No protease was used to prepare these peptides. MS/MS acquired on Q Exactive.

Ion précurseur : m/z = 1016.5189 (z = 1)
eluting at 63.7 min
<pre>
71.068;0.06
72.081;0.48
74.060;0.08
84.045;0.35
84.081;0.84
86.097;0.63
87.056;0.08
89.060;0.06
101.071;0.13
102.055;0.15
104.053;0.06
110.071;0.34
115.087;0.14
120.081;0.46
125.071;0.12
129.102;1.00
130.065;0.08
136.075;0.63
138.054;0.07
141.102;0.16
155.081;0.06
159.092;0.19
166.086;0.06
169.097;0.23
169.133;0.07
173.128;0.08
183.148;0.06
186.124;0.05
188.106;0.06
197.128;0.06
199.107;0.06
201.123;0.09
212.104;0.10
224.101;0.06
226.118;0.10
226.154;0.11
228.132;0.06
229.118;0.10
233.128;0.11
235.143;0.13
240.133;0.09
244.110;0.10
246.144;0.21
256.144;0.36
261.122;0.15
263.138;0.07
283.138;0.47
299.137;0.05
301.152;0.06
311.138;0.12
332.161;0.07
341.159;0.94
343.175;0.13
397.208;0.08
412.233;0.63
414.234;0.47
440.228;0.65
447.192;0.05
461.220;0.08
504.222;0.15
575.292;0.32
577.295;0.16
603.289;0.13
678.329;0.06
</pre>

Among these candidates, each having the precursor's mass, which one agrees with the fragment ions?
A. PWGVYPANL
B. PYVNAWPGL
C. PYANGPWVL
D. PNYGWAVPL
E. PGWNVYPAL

Answer: A, PWGVYPANL. Matched fragment ions of the b and y series: 6 for A, 1 for B, 2 for C, 1 for D and 2 for E.

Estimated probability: 99%
Fragment ions: {"imm V": 72.081, "imm L/I": 86.097, "imm N": 87.056, "imm Y": 136.075, "imm W": 159.092, "y2-H2O": 228.132, "y2": 246.144, "a2": 256.144, "PAN internal": 283.138, "YPA internal": 332.161, "b3": 341.159, "WGV internal": 343.175, "y4-NH3": 397.208, "a4": 412.233, "y4": 414.234, "b4": 440.228, "a5": 575.292, "y5": 577.295, "b5": 603.289}